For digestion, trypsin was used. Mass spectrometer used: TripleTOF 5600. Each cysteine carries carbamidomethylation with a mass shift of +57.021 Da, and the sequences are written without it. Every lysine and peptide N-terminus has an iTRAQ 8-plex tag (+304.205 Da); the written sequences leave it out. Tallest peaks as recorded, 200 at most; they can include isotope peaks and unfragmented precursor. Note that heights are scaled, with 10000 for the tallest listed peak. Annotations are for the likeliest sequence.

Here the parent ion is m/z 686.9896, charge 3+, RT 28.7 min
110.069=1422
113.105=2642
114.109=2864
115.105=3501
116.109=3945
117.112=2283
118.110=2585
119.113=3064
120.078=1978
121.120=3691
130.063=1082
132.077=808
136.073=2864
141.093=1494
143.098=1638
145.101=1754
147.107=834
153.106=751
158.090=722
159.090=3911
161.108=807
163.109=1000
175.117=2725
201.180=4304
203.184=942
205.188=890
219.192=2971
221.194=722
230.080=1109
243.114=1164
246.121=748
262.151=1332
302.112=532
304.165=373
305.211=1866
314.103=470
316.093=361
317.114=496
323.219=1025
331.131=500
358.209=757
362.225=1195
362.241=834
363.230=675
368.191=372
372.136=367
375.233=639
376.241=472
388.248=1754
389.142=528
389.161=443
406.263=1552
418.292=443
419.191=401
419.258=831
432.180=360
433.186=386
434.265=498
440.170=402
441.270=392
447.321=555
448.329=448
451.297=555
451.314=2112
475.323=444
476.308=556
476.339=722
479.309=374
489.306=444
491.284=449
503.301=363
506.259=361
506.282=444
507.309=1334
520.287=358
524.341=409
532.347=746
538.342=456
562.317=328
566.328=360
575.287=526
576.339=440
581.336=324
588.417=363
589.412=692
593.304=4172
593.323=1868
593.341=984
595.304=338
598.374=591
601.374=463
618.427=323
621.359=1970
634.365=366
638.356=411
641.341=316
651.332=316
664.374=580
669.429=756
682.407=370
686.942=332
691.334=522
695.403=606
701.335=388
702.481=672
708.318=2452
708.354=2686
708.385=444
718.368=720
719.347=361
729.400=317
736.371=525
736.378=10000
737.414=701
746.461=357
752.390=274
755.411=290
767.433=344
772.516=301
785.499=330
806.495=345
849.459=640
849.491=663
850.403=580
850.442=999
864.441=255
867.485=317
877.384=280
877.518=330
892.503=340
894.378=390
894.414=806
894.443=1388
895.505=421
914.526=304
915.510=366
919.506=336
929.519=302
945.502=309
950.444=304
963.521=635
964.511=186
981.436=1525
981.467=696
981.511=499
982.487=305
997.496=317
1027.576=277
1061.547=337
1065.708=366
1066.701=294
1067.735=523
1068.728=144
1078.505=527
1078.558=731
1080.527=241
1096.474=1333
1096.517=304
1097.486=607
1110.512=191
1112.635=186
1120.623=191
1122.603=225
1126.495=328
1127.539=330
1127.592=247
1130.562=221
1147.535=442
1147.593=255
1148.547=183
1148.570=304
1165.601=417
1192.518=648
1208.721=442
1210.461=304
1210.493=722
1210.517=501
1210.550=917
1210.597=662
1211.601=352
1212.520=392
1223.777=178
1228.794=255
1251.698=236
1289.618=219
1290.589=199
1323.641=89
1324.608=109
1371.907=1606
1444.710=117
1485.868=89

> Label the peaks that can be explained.
175.12 → y1
262.15 → y2
375.23 → y3
506.28 → y4
593.30 → y5
894.41 → y7
981.44 → y8
1096.47 → y9
1210.52 → y10
406.26 → b1
507.31 → b2
621.36 → b3
736.38 → b4
849.46 → b5
963.52 → b6
158.09 → y1-17
358.21 → y3-17
575.29 → y5-18
877.38 → y7-17
1192.52 → y10-18
489.31 → b2-18
718.37 → b4-18
719.35 → b4-17
945.50 → b6-18
1147.54 → b8-18
479.31 → a2
708.39 → a4
159.09 → immonium W
305.21 → tag ion
113.11 → reporter
114.11 → reporter
115.11 → reporter
116.11 → reporter
117.11 → reporter
118.11 → reporter
119.11 → reporter
121.12 → reporter
1097.49 → y9 M+1
1148.55 → b8-18 M+1

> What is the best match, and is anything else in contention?
- TTNDINDSWDSMISR (firm)

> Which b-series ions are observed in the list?
b1, b2, b3, b4, b5 and b6.

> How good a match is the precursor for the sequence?
The deviation from the calculated m/z of 686.9950 is -7.8 ppm.

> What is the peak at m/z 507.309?
Ion b2 is the peak at m/z 507.309: the first 2 residues (TT), charge 1+.